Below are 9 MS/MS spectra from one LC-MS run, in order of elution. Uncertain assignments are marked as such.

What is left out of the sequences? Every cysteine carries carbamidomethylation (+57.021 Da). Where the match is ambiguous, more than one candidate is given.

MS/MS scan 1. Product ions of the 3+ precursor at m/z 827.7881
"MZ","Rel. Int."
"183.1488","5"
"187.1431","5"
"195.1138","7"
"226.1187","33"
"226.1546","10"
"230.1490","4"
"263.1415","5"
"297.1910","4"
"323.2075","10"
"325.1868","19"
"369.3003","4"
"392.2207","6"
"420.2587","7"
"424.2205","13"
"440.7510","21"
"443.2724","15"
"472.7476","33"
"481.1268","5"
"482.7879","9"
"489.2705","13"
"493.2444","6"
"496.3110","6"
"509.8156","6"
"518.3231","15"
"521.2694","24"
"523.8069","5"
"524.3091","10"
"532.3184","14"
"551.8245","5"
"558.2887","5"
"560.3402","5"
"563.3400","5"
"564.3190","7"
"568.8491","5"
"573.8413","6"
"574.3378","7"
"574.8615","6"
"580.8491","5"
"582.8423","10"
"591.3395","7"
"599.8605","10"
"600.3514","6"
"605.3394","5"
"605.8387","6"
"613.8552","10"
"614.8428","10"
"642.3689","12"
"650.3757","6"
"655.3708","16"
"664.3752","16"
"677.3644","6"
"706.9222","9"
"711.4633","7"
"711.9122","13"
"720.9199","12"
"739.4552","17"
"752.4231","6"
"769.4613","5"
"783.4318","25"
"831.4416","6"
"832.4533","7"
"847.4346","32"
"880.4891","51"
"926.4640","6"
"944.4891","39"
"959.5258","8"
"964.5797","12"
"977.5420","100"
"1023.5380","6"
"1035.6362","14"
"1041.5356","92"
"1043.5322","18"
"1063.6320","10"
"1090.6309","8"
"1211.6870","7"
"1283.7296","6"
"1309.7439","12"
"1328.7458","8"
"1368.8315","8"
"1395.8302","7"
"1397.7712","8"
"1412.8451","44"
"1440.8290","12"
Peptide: TKGRPKAPQVYTIPPPKEQM(ox)AK, probable
Elemental formula: C111H185N31O31S
Precursor error: -6.0 ppm
Matched peaks: {"b2": 230.1490, "int. PKA": 297.1910, "int. PPK": 323.2075, "int. PQV": 325.1868, "y7-64(2+)": 392.2207, "int. PPPK": 420.2587, "y7(2+)": 424.2205, "y8-64(2+)": 440.7510, "b4": 443.2724, "y8(2+)": 472.7476, "b9(2+)": 482.7879, "y9-64(2+)": 489.2705, "y4": 493.2444, "y9(2+)": 521.2694, "b10-17(2+)": 523.8069, "b10(2+)": 532.3184, "y5-64": 558.2887, "b11-17(2+)": 605.3394, "b11-17(2+) isotope": 605.8387, "b11(2+)": 613.8552, "b12-18(2+)": 655.3708, "b12(2+)": 664.3752, "int. PPPKEQ": 677.3644, "a7": 711.4633, "b13-18(2+)": 711.9122, "b13(2+)": 720.9199, "b7": 739.4552, "y7-64": 783.4318, "y7": 847.4346, "y8-64": 880.4891, "y8-18": 926.4640, "y8": 944.4891, "b9": 964.5797, "y9-64": 977.5420, "y9-18": 1023.5380, "a10": 1035.6362, "y9": 1041.5356, "b10": 1063.6320, "y10-64": 1090.6309, "b12-18": 1309.7439, "a13": 1412.8451, "b13": 1440.8290}

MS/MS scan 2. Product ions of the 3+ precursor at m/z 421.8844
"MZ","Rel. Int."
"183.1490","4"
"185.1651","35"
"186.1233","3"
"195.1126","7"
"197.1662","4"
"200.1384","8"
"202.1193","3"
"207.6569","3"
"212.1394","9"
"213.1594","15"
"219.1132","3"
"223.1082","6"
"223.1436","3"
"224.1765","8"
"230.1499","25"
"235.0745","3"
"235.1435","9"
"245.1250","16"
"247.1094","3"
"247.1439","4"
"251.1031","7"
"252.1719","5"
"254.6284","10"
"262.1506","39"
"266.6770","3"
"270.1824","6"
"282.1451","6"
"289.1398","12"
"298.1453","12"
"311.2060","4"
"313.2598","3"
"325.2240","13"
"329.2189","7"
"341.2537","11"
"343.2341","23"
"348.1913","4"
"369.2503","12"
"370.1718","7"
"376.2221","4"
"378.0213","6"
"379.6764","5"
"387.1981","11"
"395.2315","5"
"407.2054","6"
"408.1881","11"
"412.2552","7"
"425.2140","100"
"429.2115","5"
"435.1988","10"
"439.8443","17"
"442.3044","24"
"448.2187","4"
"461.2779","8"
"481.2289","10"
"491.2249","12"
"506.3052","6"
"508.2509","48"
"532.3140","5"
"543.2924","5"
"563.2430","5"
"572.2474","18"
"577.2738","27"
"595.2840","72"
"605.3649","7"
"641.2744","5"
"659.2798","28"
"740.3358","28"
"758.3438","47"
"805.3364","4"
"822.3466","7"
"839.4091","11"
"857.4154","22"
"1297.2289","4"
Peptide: TKIVYSM(ox)YSR, confident
Elemental formula: C56H90N14O17S
Precursor error: -1.2 ppm
Matched peaks: {"b2-18": 212.1394, "b2": 230.1499, "y2-17": 245.1250, "y2": 262.1506, "b3-18": 325.2240, "int. KIV": 341.2537, "b3": 343.2341, "int. IVY": 376.2221, "y3-18": 407.2054, "y3-17": 408.1881, "y3": 425.2140, "b4": 442.3044, "y4-64": 508.2509, "y4": 572.2474, "y5-64": 595.2840, "b5": 605.3649, "y5-18": 641.2744, "y5": 659.2798, "y6-64": 758.3438, "y6": 822.3466, "y7-64": 857.4154}

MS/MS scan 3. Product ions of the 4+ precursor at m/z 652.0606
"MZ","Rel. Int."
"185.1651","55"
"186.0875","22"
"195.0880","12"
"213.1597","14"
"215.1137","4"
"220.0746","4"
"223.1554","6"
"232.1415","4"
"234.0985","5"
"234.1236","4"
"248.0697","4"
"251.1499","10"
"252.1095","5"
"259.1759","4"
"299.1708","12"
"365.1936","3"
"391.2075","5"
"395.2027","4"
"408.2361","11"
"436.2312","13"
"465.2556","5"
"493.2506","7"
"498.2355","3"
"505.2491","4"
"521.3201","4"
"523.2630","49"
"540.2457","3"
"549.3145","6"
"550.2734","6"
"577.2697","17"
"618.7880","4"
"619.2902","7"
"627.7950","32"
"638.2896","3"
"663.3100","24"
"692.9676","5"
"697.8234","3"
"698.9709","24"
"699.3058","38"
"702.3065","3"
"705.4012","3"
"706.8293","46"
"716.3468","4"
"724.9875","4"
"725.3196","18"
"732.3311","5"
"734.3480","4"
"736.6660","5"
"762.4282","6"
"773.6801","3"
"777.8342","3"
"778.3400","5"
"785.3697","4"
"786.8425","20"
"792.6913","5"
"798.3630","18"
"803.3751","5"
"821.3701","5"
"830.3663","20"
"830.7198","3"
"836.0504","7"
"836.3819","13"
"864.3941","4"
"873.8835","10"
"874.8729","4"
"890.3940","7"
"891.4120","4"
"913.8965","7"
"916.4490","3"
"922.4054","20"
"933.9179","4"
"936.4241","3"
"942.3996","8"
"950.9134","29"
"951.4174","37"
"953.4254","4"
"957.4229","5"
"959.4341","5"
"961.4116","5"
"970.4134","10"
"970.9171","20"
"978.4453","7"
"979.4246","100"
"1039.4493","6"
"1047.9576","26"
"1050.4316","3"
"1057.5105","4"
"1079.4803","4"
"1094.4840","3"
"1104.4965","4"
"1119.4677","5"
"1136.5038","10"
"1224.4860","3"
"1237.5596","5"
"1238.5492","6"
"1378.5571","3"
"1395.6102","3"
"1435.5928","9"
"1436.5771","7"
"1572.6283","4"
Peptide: VLGQLHGGPSSCSATGTNRSDQYGR, confident
Elemental formula: C105H169N37O39S
Precursor error: +1.3 ppm
Matched peaks: {"a2": 185.1651, "int. GQ": 186.0875, "int. HG": 195.0880, "b2": 213.1597, "y2-17": 215.1137, "int. SC-28": 220.0746, "int. LH-28": 223.1554, "y2": 232.1415, "int. SC": 248.0697, "int. LH": 251.1499, "int. HGG": 252.1095, "int. LGQ": 299.1708, "int. LHGG": 365.1936, "y3": 395.2027, "int. GQLH": 436.2312, "y8(2+)": 498.2355, "y4-18": 505.2491, "y4": 523.2630, "y9-17(2+)": 540.2457, "y10(2+)": 577.2697, "y11-18(2+)": 618.7880, "y11-17(2+)": 619.2902, "y11(2+)": 627.7950, "y5": 638.2896, "y12(2+)": 663.3100, "y13-18(2+)": 697.8234, "y20(3+)": 698.9709, "y20(3+) isotope": 699.3058, "b7": 705.4012, "y13(2+)": 706.8293, "y6": 725.3196, "y21(3+)": 736.6660, "b8": 762.4282, "y14-18(2+)": 777.8342, "y14-17(2+)": 778.3400, "y14(2+)": 786.8425, "y23(3+)": 798.3630, "y15(2+)": 830.3663, "y24(3+)": 836.0504, "y24(3+) isotope": 836.3819, "y7-17": 864.3941, "y16(2+)": 873.8835, "y17-17(2+)": 913.8965, "y17(2+)": 922.4054, "y18-17(2+)": 942.3996, "y18(2+)": 950.9134, "y18(2+) isotope": 951.4174, "y19-18(2+)": 970.4134, "y19-17(2+)": 970.9171, "y8-17": 978.4453, "y19(2+)": 979.4246, "y20-17(2+)": 1039.4493, "y20(2+)": 1047.9576, "y9-17": 1079.4803, "y21(2+)": 1104.4965, "y10-17": 1136.5038, "y11-17": 1237.5596, "y13-17": 1395.6102}

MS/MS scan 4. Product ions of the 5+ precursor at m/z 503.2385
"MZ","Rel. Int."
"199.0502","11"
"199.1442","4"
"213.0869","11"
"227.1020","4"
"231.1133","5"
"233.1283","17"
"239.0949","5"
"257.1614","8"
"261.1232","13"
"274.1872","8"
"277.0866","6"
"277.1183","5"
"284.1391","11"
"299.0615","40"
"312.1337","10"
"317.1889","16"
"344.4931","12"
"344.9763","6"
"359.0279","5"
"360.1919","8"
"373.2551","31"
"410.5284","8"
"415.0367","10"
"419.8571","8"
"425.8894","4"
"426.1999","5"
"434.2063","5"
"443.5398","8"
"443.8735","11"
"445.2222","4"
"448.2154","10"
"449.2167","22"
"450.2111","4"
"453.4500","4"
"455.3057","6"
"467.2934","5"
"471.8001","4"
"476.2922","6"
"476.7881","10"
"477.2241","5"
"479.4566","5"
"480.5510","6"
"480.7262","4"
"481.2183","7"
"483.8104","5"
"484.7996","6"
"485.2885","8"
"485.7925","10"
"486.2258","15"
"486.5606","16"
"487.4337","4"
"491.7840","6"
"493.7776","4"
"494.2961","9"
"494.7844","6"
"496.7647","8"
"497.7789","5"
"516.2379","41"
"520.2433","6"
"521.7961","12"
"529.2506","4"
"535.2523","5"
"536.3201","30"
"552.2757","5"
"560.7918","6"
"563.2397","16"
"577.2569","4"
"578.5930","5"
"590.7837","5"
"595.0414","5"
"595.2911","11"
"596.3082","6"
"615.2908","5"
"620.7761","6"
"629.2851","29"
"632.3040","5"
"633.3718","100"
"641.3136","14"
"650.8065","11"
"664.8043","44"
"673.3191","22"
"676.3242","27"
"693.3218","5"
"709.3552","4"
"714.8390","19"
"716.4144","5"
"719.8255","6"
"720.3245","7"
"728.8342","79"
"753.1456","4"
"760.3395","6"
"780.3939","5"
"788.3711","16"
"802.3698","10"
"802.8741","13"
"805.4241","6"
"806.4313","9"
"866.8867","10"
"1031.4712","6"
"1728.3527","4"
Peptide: ACREKDRDPEAQFEM(ox)PYVVR, confident
Elemental formula: C106H166N32O35S2
Precursor error: -2.9 ppm
Matched peaks: {"int. VV": 199.1442, "int. DP": 213.0869, "int. PE": 227.1020, "int. PY-28": 233.1283, "y2-17": 257.1614, "int. PY": 261.1232, "y2": 274.1872, "int. EM(ox)": 277.0866, "int. FE": 277.1183, "y5(2+)": 317.1889, "b8(3+)": 344.4931, "int. PYV": 360.1919, "y3": 373.2551, "b10(3+)": 419.8571, "int. PEAQ": 426.1999, "b11(3+)": 443.5398, "b11(3+) isotope": 443.8735, "b7-17(2+)": 450.2111, "b12(3+)": 486.2258, "b12(3+) isotope": 486.5606, "b8(2+)": 516.2379, "y8-17(2+)": 520.2433, "b13(3+)": 535.2523, "y4": 536.3201, "b10-17(2+)": 620.7761, "b10(2+)": 629.2851, "y5": 633.3718, "b11(2+)": 664.8043, "b12-18(2+)": 719.8255, "b12-17(2+)": 720.3245, "b12(2+)": 728.8342, "b6": 760.3395, "b13(2+)": 802.3698, "b13(2+) isotope": 802.8741, "b14(2+)": 866.8867, "b8": 1031.4712}

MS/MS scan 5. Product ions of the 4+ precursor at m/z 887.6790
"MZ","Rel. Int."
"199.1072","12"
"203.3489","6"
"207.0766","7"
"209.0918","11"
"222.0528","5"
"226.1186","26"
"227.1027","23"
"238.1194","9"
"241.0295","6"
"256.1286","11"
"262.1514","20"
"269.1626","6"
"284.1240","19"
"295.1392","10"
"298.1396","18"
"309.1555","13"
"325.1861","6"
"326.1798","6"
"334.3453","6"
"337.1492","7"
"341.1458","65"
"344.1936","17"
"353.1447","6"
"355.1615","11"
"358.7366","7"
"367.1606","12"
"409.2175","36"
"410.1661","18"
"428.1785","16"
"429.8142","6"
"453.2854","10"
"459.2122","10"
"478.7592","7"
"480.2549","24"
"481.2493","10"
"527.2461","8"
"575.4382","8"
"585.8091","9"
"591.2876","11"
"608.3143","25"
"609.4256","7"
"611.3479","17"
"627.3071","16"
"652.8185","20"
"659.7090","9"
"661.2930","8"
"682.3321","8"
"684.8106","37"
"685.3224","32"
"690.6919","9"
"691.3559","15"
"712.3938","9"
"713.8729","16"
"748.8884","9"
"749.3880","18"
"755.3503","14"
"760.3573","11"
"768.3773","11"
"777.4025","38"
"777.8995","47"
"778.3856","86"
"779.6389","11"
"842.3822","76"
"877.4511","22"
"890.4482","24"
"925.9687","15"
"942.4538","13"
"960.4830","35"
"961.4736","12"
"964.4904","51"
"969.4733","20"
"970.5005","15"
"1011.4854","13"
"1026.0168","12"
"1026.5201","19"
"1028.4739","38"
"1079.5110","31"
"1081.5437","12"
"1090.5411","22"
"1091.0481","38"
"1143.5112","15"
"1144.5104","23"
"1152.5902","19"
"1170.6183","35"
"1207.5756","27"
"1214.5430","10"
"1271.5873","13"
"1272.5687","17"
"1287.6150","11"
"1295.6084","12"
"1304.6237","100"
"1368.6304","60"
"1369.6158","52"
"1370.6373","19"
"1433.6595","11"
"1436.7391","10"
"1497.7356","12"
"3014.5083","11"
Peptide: GTKGPGITGTKGDPTGAGPEASLEPGADSVSM(ox)QAFSR, confident
Elemental formula: C148H239N43O56S
Precursor error: -0.8 ppm
Matched peaks: {"int. AGP": 226.1186, "int. PTG-18": 238.1194, "int. PTG": 256.1286, "y2": 262.1514, "b3-18": 269.1626, "int. GPE": 284.1240, "int. PEA": 298.1396, "int. GPGI": 325.1861, "b4-18": 326.1798, "int. PGAD": 341.1458, "b4": 344.1936, "int. AGPE": 355.1615, "y3": 409.2175, "int. PGADS": 428.1785, "y4": 480.2549, "b6-17": 481.2493, "int. PGADSV": 527.2461, "b13(2+)": 585.8091, "y5-17": 591.2876, "y5": 608.3143, "b7": 611.3479, "y13-64(2+)": 652.8185, "y13(2+)": 684.8106, "y6-64": 691.3559, "b8": 712.3938, "b17(2+)": 748.8884, "y6": 755.3503, "b18(2+)": 777.4025, "b18(2+) isotope": 777.8995, "y7-64": 778.3856, "y7": 842.3822, "y8-64": 877.4511, "b20(2+)": 890.4482, "b21(2+)": 925.9687, "b22-18(2+)": 960.4830, "y9-64": 964.4904, "b22(2+)": 969.4733, "b23(2+)": 1026.0168, "b23(2+) isotope": 1026.5201, "y9": 1028.4739, "y10-64": 1079.5110, "b24-18(2+)": 1081.5437, "b24(2+)": 1090.5411, "b24(2+) isotope": 1091.0481, "y10": 1143.5112, "b13-18": 1152.5902, "b13": 1170.6183, "y12-64": 1207.5756, "y11": 1214.5430, "y12": 1271.5873, "b29-17(2+)": 1295.6084, "y13-64": 1304.6237, "y13": 1368.6304, "y14-64": 1433.6595}

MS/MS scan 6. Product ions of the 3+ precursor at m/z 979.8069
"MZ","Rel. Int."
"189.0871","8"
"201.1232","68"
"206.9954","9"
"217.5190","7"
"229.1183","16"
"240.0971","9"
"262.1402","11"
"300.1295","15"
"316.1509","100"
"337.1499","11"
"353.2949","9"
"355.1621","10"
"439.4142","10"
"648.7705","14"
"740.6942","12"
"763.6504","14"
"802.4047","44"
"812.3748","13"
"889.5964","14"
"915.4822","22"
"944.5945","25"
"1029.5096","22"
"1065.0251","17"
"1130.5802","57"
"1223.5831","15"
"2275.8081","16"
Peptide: SLDIGNQM(ox)NVSEEM(ox)KVTNIGNQQIDK, possible
Matched peaks: {"b2": 201.1232, "int. LD": 229.1183, "y2": 262.1402, "int. GNQ": 300.1295, "b3": 316.1509, "y7": 802.4047, "y8": 915.4822, "y10": 1130.5802}

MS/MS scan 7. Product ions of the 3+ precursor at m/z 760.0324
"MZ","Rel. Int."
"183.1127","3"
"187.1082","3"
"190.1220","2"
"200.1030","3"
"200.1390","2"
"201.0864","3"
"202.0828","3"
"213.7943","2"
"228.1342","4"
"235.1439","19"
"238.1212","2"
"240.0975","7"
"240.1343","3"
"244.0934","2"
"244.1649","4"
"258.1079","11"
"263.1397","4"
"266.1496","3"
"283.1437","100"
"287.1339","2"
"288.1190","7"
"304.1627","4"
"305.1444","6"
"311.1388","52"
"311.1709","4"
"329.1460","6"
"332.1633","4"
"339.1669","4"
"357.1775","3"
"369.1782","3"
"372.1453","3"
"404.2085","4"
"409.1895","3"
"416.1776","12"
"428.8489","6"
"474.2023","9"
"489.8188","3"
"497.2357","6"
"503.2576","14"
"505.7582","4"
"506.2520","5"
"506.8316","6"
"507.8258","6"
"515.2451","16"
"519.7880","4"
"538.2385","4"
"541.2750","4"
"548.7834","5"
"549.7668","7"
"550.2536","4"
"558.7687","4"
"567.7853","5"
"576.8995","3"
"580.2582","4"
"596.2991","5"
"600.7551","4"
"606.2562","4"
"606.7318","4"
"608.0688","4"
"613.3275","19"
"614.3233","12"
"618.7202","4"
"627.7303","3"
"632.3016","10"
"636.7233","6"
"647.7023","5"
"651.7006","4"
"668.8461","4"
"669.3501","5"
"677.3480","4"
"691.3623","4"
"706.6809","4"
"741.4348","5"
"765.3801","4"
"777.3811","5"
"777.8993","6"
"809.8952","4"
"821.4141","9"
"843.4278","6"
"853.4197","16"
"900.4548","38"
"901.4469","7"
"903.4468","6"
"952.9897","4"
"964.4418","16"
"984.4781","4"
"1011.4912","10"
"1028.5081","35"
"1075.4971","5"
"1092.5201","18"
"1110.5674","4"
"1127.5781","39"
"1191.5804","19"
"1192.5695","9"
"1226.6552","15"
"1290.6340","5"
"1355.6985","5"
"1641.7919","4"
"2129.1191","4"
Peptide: YFYVSAEQVVQGM(ox)KEAQER, confident
Elemental formula: C100H152N26O33S
Precursor error: +0.8 ppm
Matched peaks: {"a2": 283.1437, "y2-17": 287.1339, "int. SAE": 288.1190, "y2": 304.1627, "b2": 311.1388, "int. AEQ": 329.1460, "int. EQV-18": 339.1669, "int. EQV": 357.1775, "int. SAEQ": 416.1776, "b3": 474.2023, "y4": 503.2576, "y9-17(2+)": 538.2385, "y10(2+)": 596.2991, "y5": 632.3016, "y13-18(2+)": 765.3801, "y14-64(2+)": 777.8993, "y14(2+)": 809.8952, "y15-64(2+)": 821.4141, "y7-64": 843.4278, "y15(2+)": 853.4197, "y8-64": 900.4548, "y8": 964.4418, "y17(2+)": 984.4781, "y9-64": 1028.5081, "y9-17": 1075.4971, "y9": 1092.5201, "y10-64": 1127.5781, "y10": 1191.5804, "y11-64": 1226.6552, "y11": 1290.6340}

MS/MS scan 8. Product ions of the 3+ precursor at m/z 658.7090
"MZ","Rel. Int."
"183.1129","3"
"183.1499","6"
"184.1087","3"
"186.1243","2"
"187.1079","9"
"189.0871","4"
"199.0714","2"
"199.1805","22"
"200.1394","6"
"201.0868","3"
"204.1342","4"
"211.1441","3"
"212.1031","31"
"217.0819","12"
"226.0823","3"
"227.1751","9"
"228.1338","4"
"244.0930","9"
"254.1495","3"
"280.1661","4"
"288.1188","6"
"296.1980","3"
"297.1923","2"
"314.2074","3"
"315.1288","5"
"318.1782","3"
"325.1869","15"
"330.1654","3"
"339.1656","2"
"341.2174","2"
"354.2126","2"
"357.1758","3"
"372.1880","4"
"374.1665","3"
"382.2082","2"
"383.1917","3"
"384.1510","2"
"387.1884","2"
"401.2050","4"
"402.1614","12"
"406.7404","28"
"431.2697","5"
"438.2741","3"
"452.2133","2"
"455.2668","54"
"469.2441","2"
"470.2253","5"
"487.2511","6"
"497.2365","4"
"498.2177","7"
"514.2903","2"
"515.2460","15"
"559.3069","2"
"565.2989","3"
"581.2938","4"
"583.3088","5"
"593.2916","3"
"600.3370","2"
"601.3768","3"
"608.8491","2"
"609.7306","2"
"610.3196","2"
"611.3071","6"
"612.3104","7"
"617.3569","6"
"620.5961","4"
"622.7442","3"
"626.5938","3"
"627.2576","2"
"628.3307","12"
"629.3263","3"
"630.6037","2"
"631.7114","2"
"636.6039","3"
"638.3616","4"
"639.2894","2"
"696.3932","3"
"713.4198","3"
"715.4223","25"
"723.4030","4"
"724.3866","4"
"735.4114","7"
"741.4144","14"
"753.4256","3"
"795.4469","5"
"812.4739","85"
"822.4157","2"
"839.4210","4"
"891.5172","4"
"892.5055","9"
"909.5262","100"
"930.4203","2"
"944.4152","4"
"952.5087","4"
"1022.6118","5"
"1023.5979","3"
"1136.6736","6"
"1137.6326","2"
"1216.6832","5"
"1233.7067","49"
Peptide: ILSAENIPNLPPGGGLAGKR, confident
Elemental formula: C87H148N26O26
Precursor error: -0.3 ppm
Matched peaks: {"int. IP-28": 183.1499, "int. PN-28": 184.1087, "int. GK": 186.1243, "a2": 199.1805, "int. NI-28": 200.1394, "int. AE": 201.0868, "int. IP": 211.1441, "int. PN": 212.1031, "int. EN-18": 226.0823, "b2": 227.1751, "int. NI": 228.1338, "int. EN": 244.0930, "int. SAE": 288.1188, "b3-18": 296.1980, "b3": 314.2074, "int. AEN": 315.1288, "int. NIP": 325.1869, "int. ENI-18": 339.1656, "int. ENI": 357.1758, "int. PGGGL": 382.2082, "int. LSAE": 401.2050, "int. SAEN": 402.1614, "y9(2+)": 406.7404, "y4": 431.2697, "int. IPNL": 438.2741, "y10(2+)": 455.2668, "b5": 514.2903, "a6": 600.3370, "y6": 601.3768, "y13-17(2+)": 608.8491, "b6-18": 610.3196, "b6-17": 611.3071, "y13(2+)": 617.3569, "b6": 628.3307, "a7": 713.4198, "y8": 715.4223, "b7-18": 723.4030, "b7-17": 724.3866, "b7": 741.4144, "y16(2+)": 795.4469, "y9": 812.4739, "y10-17": 892.5055, "y10": 909.5262, "b9": 952.5087, "y11": 1022.6118, "y13-17": 1216.6832, "y13": 1233.7067}

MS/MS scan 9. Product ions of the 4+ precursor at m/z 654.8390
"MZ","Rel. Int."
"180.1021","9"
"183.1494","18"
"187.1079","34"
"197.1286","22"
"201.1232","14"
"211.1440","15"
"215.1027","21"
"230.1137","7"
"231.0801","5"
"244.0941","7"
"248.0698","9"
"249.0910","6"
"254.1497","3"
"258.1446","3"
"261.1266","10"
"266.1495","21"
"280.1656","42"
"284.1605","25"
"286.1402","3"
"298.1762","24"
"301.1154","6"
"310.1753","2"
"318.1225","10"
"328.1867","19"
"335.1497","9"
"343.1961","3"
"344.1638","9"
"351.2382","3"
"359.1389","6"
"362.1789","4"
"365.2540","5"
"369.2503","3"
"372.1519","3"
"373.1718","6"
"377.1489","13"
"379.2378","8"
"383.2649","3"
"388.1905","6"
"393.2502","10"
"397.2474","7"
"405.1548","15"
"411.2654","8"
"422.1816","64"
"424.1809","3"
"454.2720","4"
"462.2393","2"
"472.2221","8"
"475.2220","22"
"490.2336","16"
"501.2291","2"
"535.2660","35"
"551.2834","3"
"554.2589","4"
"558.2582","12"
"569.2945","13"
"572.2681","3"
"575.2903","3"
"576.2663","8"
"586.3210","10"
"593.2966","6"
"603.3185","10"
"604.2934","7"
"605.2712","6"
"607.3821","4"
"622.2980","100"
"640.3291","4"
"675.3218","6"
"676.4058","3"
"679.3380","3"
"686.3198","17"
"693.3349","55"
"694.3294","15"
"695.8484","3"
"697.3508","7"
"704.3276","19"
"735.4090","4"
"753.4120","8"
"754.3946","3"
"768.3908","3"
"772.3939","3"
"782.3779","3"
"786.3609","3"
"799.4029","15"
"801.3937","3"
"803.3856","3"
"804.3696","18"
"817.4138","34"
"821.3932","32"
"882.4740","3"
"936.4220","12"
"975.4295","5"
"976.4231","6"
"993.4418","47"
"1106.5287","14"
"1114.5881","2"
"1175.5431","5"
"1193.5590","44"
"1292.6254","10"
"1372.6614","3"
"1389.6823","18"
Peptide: (ac)-DVVMTQTPLSLPVSLGDQASISCR, probable
Elemental formula: C110H186N30O39S2
Precursor error: +12.8 ppm
Matched peaks: {"int. PL-28": 183.1494, "int. VS": 187.1079, "int. PV": 197.1286, "int. LS": 201.1232, "int. PL": 211.1440, "int. TQ": 230.1137, "int. DQ": 244.0941, "int. SC": 248.0698, "int. SLG": 258.1446, "int. PVS-18": 266.1495, "int. PLS-18": 280.1656, "int. PVS": 284.1605, "int. LGD": 286.1402, "int. PLS": 298.1762, "int. GDQ": 301.1154, "y2-17": 318.1225, "a3": 328.1867, "y2": 335.1497, "int. GDQA": 372.1519, "int. SLGD": 373.1718, "int. SLPV": 397.2474, "y3-17": 405.1548, "y3": 422.1816, "y4": 535.2660, "int. PVSLGD": 569.2945, "y5-18": 604.2934, "y5-17": 605.2712, "int. PLSLPV": 607.3821, "y5": 622.2980, "y6-18": 675.3218, "y6": 693.3349, "y7-18": 803.3856, "y7-17": 804.3696, "y7": 821.3932, "y8": 936.4220, "y9-18": 975.4295, "y9-17": 976.4231, "y9": 993.4418, "y10": 1106.5287, "y11-18": 1175.5431, "y11": 1193.5590, "y12": 1292.6254, "y13-17": 1372.6614, "y13": 1389.6823}

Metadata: Material from Homo sapiens was analysed. FLAG-M2 magnetic bead immunoprecipitation; on-bead urea denaturation, TCEP reduction, chloroacetamide alkylation, LysC/trypsin digestion, C18 stage tip cleanup (SP3 for detergent-containing samples); LC-MS/MS on Q Exactive. Experimental condition: strain: HUDEP-2. Digestion was done with trypsin. Instrument: Q Exactive (fragmentation by HCD).